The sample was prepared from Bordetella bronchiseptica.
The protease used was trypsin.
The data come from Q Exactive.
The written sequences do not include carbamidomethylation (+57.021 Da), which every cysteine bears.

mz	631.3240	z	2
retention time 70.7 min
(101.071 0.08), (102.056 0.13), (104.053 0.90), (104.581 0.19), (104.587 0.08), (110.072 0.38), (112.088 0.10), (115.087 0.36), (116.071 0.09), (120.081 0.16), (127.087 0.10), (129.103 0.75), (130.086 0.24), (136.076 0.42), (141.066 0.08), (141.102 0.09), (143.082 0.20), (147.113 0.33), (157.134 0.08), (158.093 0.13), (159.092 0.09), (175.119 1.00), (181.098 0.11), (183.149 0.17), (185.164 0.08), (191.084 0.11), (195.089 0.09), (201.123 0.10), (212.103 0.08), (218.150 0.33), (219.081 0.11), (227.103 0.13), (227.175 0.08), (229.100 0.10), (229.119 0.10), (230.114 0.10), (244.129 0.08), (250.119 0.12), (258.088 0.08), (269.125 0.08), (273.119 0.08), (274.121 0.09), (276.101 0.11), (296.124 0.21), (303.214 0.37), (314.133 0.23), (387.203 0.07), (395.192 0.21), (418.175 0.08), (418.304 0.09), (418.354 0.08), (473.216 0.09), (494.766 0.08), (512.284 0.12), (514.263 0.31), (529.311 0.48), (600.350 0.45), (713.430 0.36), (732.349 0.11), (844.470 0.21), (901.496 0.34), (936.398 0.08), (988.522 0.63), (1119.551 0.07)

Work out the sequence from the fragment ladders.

The precursor at m/z 631.3240, charge 2+, has a neutral mass of 1260.633 Da.

From the C-terminus, the y series, with water plus one proton (19.018) as its origin:
y1 175.119: +156.101 = R
y2 303.214: +128.095 = K
y4 529.311: +226.097 = tentatively E + P, order unknown
y5 600.350: +71.039 = A
y6 713.430: +113.080 = L/I
y7 844.470: +131.040 = M
y8 901.496: +57.026 = G
y9 988.522: +87.026 = S
y10 1119.551: +131.029 = M
MH+ minus the last y ion: 142.09 = possibly A + A

Here is the b series, read from the N-terminus and starting from a proton (1.007):
b2 143.082: +142.075 = possibly A + A
b3 274.121: +131.039 = M
b5 418.175: +144.054 = tentatively G + S, order unknown

So far the sequence reads [142.075]MSGMLA[226.097]KR, with masses in place of the unread parts. Any L could be I.

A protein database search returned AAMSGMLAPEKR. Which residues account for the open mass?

AA accounts for the 142.075 gap (calc. 142.074).
PE accounts for the 226.097 gap (calc. 226.095).
Peptide mass: 1260.632 Da (calculated).

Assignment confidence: secure
Peak identities: 102.06 (immonium E); 104.05 (immonium M); 112.09 (immonium R-NH3); 115.09 (a2); 143.08 (b2); 158.09 (y1-NH3); 175.12 (y1); 191.08 (int MS-CO); 219.08 (int MS); 227.10 (int PE); 274.12 (b3); 276.10 (int MSG); 303.21 (y2); 418.18 (b5); 494.77 (y9^2); 512.28 (y4-NH3); 529.31 (y4); 600.35 (y5); 713.43 (y6); 844.47 (y7); 901.50 (y8); 988.52 (y9); 1119.55 (y10)